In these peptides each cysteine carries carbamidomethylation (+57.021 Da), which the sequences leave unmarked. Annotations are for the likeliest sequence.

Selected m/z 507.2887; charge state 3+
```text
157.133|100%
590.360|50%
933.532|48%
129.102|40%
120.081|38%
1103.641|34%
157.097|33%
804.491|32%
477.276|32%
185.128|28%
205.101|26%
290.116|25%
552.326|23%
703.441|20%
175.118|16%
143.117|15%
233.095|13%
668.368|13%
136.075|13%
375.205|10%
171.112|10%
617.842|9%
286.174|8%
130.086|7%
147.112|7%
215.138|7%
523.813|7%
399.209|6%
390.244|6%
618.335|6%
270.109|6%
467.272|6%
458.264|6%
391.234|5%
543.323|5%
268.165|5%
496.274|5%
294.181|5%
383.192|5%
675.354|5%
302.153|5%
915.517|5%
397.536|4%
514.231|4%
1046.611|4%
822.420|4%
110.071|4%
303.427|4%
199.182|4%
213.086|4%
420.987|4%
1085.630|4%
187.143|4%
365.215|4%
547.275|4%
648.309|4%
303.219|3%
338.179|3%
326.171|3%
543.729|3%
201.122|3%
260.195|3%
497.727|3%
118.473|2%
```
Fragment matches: GI-CO internal 143.117 | a2 157.133 | GI internal 171.112 | y1 175.118 | b2 185.128 | IT-CO internal 187.143 | LS internal 201.122 | TM-CO internal 205.101 | IT internal 215.138 | TM internal 233.095 | b3-H2O 268.165 | b3 286.174 | TMG internal 290.116 | MGI internal 302.153 | y3 390.244 | b4-H2O 399.209 | y8-H2O++ 458.264 | y8++ 467.272 | y4 477.276 | y9++ 523.813 | y10-H2O++ 543.323 | y10++ 552.326 | y5 590.360 | y11++ 617.842 | y12++ 668.368 | y6 703.441 | y7 804.491 | y8-H2O 915.517 | y8 933.532 | y9 1046.611 | y10-H2O 1085.630 | y10 1103.641
Possible identities:
  AITMGIETILSSKR (99%)
Modifications: none; Formula: C65H118N18O21S; Calculated monoisotopic mass: 1518.8440 Da; Bonds covered: 11 of 13; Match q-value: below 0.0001; From protein: Glucosamine-6-phosphate deaminase (nagB, A0ABM5M1L5); Residues the ladder does not order: A1-I2, S12-K13

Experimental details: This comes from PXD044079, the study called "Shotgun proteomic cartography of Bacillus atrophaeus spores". In terms of species, the sample is from Bacillus atrophaeus ATCC 9372. Conditions of this sample: strain: ATCC 9372; material: spores; extract: SDS-PAGE single band, trypsin digest. Proteins were proteolysed with trypsin. The instrument in this experiment was Q Exactive HF.